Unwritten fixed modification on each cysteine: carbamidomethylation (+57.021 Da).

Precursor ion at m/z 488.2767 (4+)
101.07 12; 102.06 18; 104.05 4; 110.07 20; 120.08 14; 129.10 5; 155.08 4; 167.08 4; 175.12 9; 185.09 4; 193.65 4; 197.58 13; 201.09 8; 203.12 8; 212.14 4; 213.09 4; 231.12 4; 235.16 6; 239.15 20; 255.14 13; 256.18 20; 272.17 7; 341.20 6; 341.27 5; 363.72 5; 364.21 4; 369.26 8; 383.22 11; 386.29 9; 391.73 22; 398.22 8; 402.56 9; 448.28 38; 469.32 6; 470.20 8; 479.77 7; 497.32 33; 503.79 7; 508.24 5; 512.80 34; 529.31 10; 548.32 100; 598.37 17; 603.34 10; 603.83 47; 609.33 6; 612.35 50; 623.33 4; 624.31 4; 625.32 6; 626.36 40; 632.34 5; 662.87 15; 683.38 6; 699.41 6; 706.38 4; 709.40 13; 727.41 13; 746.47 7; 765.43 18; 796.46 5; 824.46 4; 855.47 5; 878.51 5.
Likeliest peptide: VRIQETQAELPRGSIPR (99%)
Mods: none | Elemental formula: C83H144N28O26 | Theoretical neutral mass: 1949.0807 Da | Precursor mass error: -1.5 ppm | Bonds covered: 12 of 16 | Protein match: DNA replication licensing factor MCM6 (MCM6, Q14566) | Protein positions: 206-222 | Residues whose order the peaks leave open: V1-R2, P11-R12, G13-I15
Assigned peaks: y10²⁺ at 548.32 | y11²⁺ at 612.35 | y11-NH3²⁺ at 603.83 | b5 at 626.36 | y8²⁺ at 448.28 | y9²⁺ at 512.80 | b4 at 497.32 | y7²⁺ at 391.73 | b2-NH3 at 239.15 | b2 at 256.18 | y7-NH3 at 765.43 | immonium E at 102.06 | a5 at 598.37 | y12²⁺ at 662.87 | b2-NH3²⁺ at 120.08 | b6-H2O at 709.40 | b6 at 727.41 | y2-NH3 at 255.14 | immonium Q at 101.07 | y7-NH3²⁺ at 383.22 | y11-H2O²⁺ at 603.34 | y5 at 529.31 | y1 at 175.12 | PRGS internal at 398.22 | AE internal at 201.09 | b3 at 369.26 | y2 at 272.17 | y9-H2O²⁺ at 503.79 | b5-NH3 at 609.33 | a6 at 699.41 | a4 at 469.32 | a3 at 341.27 | b7 at 855.47 | y8-NH3 at 878.51 | b6²⁺ at 364.21

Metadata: The origin of the sample is Homo sapiens. Digestion of the proteins employed trypsin. Dissociation method: HCD.